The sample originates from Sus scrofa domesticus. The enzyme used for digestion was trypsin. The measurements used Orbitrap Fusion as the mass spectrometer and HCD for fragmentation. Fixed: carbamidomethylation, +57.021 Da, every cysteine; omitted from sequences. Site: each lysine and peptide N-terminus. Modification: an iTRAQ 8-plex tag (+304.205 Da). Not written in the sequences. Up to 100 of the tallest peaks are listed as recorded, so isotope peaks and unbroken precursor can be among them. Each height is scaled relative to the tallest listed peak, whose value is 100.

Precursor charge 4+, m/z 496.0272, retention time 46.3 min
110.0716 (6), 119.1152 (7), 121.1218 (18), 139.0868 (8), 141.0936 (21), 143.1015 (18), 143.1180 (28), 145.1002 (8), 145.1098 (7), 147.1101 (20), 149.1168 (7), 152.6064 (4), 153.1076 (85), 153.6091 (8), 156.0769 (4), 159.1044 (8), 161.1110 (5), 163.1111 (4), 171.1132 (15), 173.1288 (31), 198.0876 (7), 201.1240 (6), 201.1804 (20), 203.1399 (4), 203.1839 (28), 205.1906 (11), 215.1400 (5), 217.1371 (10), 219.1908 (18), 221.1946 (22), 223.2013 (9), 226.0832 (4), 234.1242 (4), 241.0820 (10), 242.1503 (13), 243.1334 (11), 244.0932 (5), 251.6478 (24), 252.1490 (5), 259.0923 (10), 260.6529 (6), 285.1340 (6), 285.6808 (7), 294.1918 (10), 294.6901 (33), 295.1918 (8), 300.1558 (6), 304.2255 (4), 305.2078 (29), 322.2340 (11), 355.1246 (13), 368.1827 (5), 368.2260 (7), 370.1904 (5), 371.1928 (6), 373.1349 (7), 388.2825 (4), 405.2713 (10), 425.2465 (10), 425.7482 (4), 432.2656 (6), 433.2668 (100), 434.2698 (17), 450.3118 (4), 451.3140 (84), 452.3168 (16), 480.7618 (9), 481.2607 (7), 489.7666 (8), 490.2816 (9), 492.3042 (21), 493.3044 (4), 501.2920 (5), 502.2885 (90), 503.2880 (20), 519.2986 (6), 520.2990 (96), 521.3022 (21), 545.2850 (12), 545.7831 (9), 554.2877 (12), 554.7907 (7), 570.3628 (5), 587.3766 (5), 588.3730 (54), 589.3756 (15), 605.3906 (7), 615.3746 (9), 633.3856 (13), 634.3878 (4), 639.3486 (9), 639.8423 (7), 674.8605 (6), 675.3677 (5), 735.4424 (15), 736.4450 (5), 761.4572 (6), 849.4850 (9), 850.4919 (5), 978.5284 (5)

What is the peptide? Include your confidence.
QSIAGLEENFHK (near certain)

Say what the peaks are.
110.0716 (immonium H), 119.1152 (reporter), 121.1218 (reporter), 143.1180 (internal GL-CO), 171.1132 (internal GL), 173.1288 (internal SI-CO), 201.1240 (internal SI), 215.1400 (internal LE-CO), 226.0832 (internal EN-H2O), 241.0820 (internal EE-H2O), 242.1503 (internal IAG), 243.1334 (internal LE), 244.0932 (internal EN), 259.0923 (internal EE), 285.1340 (internal FH), 294.6901 (y2++), 295.1918 (y2++ iso1), 300.1558 (internal GLE), 355.1246 (internal EEN-H2O), 368.2260 (y3++), 371.1928 (internal AGLE), 373.1349 (internal EEN), 405.2713 (a1), 425.2465 (y4++), 425.7482 (y4++ iso1), 433.2668 (b1), 434.2698 (b1 iso1), 451.3140 (y1), 452.3168 (y1 iso1), 480.7618 (y5-H2O++), 481.2607 (y5-H2O++ iso1), 489.7666 (y5++), 492.3042 (a2), 493.3044 (a2 iso1), 502.2885 (b2-H2O), 503.2880 (b2-H2O iso1), 520.2990 (b2), 521.3022 (b2 iso1), 545.2850 (y6-H2O++), 545.7831 (y6-H2O++ iso1), 554.2877 (y6++), 554.7907 (y6++ iso1), 570.3628 (y2-H2O), 588.3730 (y2), 589.3756 (y2 iso1), 605.3906 (a3), 615.3746 (b3-H2O), 633.3856 (b3), 634.3878 (b3 iso1), 639.3486 (y8++), 674.8605 (y9++), 675.3677 (y9++ iso1), 735.4424 (y3), 736.4450 (y3 iso1), 849.4850 (y4), 850.4919 (y4 iso1), 978.5284 (y5)